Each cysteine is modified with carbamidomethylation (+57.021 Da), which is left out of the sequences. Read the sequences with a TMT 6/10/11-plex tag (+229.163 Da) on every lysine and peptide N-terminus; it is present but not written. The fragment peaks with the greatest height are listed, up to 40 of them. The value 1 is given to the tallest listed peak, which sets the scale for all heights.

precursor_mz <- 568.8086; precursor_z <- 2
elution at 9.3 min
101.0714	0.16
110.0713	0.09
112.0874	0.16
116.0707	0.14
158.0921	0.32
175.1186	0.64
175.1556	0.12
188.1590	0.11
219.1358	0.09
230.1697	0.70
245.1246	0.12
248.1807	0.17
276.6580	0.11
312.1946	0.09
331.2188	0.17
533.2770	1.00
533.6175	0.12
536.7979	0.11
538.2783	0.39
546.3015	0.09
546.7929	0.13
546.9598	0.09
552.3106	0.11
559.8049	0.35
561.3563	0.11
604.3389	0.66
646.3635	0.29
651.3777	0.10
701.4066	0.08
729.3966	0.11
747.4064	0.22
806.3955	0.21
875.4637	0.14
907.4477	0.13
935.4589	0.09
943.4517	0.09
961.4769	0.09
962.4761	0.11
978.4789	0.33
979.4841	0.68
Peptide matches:
- TSDITQSR	near certain, 98%
Modified residues: only the fixed ones | Chemical formula: C43[13C]4H82N13[15N]O18 | Calculated monoisotopic mass: 1135.6036 Da | Intensity explained: 58% | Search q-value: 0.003 | Protein: Interferon regulatory factor 2 (IRF2, Q98925) | Location: 337-344 | Species: Gallus gallus | Neutral mass: 1135.603 Da
Labelled peaks: immonium Q at 101.0714, immonium R-NH3 at 112.0874, y1-NH3 at 158.0921, y1 at 175.1186, whole tag at 230.1697, y2-NH3 at 245.1246, b1 at 331.2188, b3 at 533.2770, precursor-H2O^2+ at 559.8049, y5 at 604.3389, b4 at 646.3635, b5-H2O at 729.3966, b5 at 747.4064, y7 at 806.3955, b6 at 875.4637

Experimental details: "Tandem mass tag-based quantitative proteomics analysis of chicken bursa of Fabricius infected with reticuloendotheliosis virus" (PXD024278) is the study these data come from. The origin of the sample is Gallus gallus. Conditions of this sample: strain: specific-pathogen-free chicken; material: bursa of Fabricius; fraction: 8. Digestion enzyme: trypsin. Note that the data were acquired on Q Exactive Plus with HCD fragmentation.